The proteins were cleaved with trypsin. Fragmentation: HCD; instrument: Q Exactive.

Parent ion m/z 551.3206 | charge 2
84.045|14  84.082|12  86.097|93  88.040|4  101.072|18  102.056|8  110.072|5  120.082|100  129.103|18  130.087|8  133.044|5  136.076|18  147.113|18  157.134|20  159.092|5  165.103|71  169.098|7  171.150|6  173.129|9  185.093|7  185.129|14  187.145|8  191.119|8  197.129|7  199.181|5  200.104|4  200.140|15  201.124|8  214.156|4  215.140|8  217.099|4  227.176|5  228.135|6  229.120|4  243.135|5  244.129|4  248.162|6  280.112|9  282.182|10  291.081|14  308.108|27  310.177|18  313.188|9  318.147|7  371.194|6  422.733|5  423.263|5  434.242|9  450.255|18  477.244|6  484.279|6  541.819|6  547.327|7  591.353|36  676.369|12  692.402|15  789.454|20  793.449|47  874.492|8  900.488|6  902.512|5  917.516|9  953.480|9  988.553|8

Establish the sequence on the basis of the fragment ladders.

The precursor m/z of 551.3206 at charge 2+ translates to a neutral mass of 1100.627 Da.

The y-ion series, read from the C-terminus, with a start of 19.018 (water plus a proton):
y1 147.113: +128.095 = K
y2 248.162: +101.049 = T
y3 434.242: +186.080 = W
y4 547.327: +113.085 = L/I
y5 676.369: +129.042 = E
y6 789.454: +113.085 = L/I
y7 917.516: +128.062 = Q
y8 988.553: +71.037 = A
Final y -> MH+: 113.08 = L/I

Beginning at a proton (1.007), read the b ions from the N-terminus:
b2 185.129: +184.122 = maybe A + L/I; order not shown
b3 313.188: +128.059 = Q

The assignment is LAQIELWTK, and calculation gives its mass as 1100.623 Da. These steps cannot tell L from I.

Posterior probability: 99%
Peak labels:
y1+ 147.113
y2+ 248.162
y3+ 434.242
y4+ 547.327
y5+ 676.369
y6+ 789.454
y7+ 917.516
y8+ 988.553
b2+ 185.129
b3+ 313.188
y1-H2O+ 129.103
y1-NH3+ 130.087
y7-NH3+ 900.488
y7-H2O++ 450.255
a2+ 157.134
int(QIE) 371.194
int(QIEL) 484.279
imm(E-H2O) 84.045
imm(K-NH3) 84.082
imm(L/I) 86.097
imm(Q) 101.072
imm(E) 102.056
imm(W) 159.092